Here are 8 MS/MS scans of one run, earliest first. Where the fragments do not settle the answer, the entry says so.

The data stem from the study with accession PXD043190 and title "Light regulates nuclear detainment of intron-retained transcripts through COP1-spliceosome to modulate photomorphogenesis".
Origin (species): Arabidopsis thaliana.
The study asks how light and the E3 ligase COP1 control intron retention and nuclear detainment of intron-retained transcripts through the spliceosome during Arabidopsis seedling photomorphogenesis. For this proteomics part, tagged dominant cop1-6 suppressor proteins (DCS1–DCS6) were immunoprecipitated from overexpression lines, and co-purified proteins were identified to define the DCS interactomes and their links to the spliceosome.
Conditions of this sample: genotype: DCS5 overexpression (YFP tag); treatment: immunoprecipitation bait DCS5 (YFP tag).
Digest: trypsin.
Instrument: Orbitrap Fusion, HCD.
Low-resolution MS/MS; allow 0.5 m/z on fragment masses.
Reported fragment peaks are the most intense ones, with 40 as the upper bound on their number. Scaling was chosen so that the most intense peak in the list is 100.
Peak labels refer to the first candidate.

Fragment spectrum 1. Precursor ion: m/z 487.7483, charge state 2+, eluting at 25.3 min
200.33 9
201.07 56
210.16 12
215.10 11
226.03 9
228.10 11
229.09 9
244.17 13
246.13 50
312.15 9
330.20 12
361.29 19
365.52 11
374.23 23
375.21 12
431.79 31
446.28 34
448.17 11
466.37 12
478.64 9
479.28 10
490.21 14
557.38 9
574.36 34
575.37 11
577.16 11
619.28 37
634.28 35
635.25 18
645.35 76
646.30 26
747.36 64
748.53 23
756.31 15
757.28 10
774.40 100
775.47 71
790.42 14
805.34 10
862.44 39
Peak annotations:
- y2+ +AR, 246.13
- y3+ +E, 375.21
- y4+ +A, 446.28
- y5+ +Q, 574.36
- y6+ +A, 645.35
- y7+ +E, 774.40
- b2+ +SL, 201.07
- b3+ +E, 330.20
- y2-H2O+, 228.10
- b3-H2O+, 312.15
- p-H2O++, 478.64
- y5+ iso1, 575.37
- y6+ iso1, 646.30
Match: SLEAQAEAR
Reliability: firm, 99%
Other possibilities: none close
Monoisotopic mass: 973.4829 Da | Error: -0.8 ppm | Intensity explained: 44%

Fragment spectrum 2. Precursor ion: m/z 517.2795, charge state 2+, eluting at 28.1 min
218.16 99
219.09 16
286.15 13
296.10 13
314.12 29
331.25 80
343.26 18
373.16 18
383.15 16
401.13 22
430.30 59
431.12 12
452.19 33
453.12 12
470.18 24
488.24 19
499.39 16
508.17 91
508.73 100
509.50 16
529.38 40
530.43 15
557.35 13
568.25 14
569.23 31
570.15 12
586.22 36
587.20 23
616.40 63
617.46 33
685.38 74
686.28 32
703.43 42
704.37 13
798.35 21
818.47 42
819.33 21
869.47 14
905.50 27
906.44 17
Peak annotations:
- y2+ +AK, 218.16
- y3+ +I, 331.25
- y4+ +V, 430.30
- y5+ +V, 529.38
- y6+ +S, 616.40
- y7+ +S, 703.43
- y8+ +D, 818.47
- y9+ +S, 905.50
- b3-NH3+, 314.12
- b4-NH3+, 401.13
- b5-NH3+, 488.24
- b6-H2O+, 586.22
- b8-H2O+, 798.35
- b9-H2O+, 869.47
- p-H2O++, 508.17
- y4+ iso1, 431.12
- y5+ iso1, 530.43
- y6+ iso1, 617.46
- y7+ iso1, 704.37
- y8+ iso1, 819.33
- y9+ iso1, 906.44
Match: QSDSSVVIAK
Reliability: firm, 99%
Other possibilities: none close
Monoisotopic mass: 1032.5451 Da | Error: -0.7 ppm | Intensity explained: 62%

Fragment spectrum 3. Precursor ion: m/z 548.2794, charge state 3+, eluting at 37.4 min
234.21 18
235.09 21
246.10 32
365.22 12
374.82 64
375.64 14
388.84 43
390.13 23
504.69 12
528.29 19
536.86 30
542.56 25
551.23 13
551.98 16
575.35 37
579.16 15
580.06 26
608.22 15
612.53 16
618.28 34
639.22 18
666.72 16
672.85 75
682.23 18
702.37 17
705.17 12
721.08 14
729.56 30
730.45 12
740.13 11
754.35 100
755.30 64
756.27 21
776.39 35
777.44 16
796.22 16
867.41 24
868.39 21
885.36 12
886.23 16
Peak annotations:
- y2+ +SK, 234.21
- y3+ +M, 365.22
- y4+ +Y, 528.29
- y6+ +PE, 754.35
- y7+ +I, 867.41
- y9++ +PH, 551.23
- y10++ +N, 608.22
- y12++ +EI, 729.56
- b7+, 776.39
- b7++, 388.84
- b7+ iso1, 777.44
Match: GKEINPHIPEYMSK
Reliability: firm, 99%
Other possibilities: none close
Monoisotopic mass: 1641.8185 Da | Error: -1.3 ppm | Intensity explained: 31%

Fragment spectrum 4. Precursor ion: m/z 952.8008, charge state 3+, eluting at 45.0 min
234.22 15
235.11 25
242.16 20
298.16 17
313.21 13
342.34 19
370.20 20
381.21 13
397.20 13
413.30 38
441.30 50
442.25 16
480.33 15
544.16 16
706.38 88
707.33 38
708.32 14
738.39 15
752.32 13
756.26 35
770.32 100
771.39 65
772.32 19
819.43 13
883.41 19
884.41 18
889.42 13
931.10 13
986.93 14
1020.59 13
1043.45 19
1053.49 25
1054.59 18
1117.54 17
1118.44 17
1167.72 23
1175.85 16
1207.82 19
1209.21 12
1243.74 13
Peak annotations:
- y2+ +SK, 234.22
- y3+ +M[+15.9949], 381.21
- y4+ +Y, 544.16
- y6+ +PE, 770.32
- y7+ +I, 883.41
- y8+ +H, 1020.59
- y9+ +P, 1117.54
- y22++, 1243.74
- b4+, 370.20
- b5+ +A, 441.30
- b8+ +PAE, 738.39
- b15++, 756.26
- b19++, 986.93
- b20++ +I, 1043.45
- y6-H2O+, 752.32
- b9-H2O+, 819.43
- a5+, 413.30
- b5+ iso1, 442.25
- y6+ iso1, 771.39
Match: KAGLAPAEVDEDGKEIN[+0.9840]PHIPEYM[+15.9949]SK selected as M+1
Reliability: fair, 65%
Other possibilities: KAGLAPAEVDEDGKEINPHIPEYM[+15.9949]SK selected as M+2 [speculative, 20%]
The extra dalton could be deamidation or an isotope peak.

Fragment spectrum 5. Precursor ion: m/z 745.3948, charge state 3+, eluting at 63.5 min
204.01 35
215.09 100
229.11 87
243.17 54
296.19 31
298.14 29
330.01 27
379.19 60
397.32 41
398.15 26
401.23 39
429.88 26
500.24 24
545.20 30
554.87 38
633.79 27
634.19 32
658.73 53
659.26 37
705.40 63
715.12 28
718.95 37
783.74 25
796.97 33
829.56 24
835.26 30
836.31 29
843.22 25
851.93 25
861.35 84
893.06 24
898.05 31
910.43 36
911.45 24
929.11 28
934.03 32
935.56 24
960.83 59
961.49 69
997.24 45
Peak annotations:
- y2+ +GK, 204.01
- y6++, 330.01
- y12++, 634.19
- y16++, 861.35
- y17++ +V, 910.43
- y18++ +T, 961.49
- b2+ +EI, 243.17
- y16-H2O++, 851.93
- b3-H2O+, 296.19
- b16-H2O++, 829.56
- a2+, 215.09
Match: EIATVEVPEAHM[+15.9949]GPVVELLGK
Reliability: firm, 99%
Other possibilities: none close
Monoisotopic mass: 2233.1664 Da | Error: -1.7 ppm | Intensity explained: 33%

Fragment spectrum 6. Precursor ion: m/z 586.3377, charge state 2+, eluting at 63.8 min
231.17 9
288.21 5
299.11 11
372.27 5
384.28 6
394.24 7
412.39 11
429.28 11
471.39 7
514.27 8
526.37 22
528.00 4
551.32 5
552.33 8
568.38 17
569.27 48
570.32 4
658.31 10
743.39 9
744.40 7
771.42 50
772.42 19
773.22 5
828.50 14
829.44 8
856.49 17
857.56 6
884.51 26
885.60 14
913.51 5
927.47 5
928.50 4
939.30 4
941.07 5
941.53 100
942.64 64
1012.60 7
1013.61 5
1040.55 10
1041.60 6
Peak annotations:
- y2+ +VL, 231.17
- y3+ +G, 288.21
- b6+, 658.31
- b7+ +L, 771.42
- b8+ +I, 884.51
- b9+ +G, 941.53
- b9++, 471.39
- b10+ +V, 1040.55
- y4-NH3+, 384.28
- a7+, 743.39
- a8+, 856.49
- a9+, 913.51
- a10+, 1012.60
- b7+ iso1, 772.42
- b8+ iso1, 885.60
- b9+ iso1, 942.64
Match: LREDGSLIGVL
Reliability: firm, 99%
Other possibilities: none close
Monoisotopic mass: 1170.6608 Da | Error: +0.0 ppm | Intensity explained: 61%

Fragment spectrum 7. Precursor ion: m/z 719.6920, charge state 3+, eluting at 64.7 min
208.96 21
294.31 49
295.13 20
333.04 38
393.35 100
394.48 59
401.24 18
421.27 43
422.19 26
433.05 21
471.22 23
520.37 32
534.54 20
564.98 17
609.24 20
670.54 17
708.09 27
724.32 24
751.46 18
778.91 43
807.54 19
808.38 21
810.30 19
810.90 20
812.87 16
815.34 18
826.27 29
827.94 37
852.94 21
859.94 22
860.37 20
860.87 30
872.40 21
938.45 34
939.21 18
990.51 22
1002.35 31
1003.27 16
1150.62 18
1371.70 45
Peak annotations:
- y3+ +ADK, 333.04
- y5+ +YL, 609.24
- y6+ +D, 724.32
- y8+ +MM[+15.9949], 1002.35
- y14++, 810.30
- y15++ +V, 859.94
- b2-H2O+, 208.96
- b4-H2O+, 421.27
- b5-H2O+, 520.37
- b10-H2O+, 990.51
- y8+ iso1, 1003.27
Match: EPLVVGKPSTFMM[+15.9949]DYLADK
Reliability: tentative, 45%
Other possibilities: EPLVVGKPSTFM[+15.9949]MDYLADK [tentative, 45%]
Same sequence; the site is what is uncertain.

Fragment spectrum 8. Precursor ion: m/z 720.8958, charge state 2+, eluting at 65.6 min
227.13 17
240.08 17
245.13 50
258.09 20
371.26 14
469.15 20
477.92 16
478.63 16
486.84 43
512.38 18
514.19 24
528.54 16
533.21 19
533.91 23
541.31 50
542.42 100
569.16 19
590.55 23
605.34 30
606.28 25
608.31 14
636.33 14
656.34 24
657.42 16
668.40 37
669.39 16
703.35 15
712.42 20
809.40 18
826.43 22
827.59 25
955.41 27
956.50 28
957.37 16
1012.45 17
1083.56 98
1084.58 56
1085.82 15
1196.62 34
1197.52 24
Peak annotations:
- y2+ +LL, 245.13
- y11++, 636.33
- b5+, 569.16
- b6+ +V, 668.40
- b8+ +GT, 826.43
- b9+ +E, 955.41
- b10+ +Q, 1083.56
- b10++, 542.42
- b11+ +I, 1196.62
- y2-H2O+, 227.13
- b8-NH3+, 809.40
- a5+, 541.31
- b6+ iso1, 669.39
- b10+ iso1, 1084.58
- b11+ iso1, 1197.52
Match: LGHNFVGTEQILL
Reliability: firm, 99%
Other possibilities: none close
Monoisotopic mass: 1439.7773 Da | Error: -0.2 ppm | Intensity explained: 53%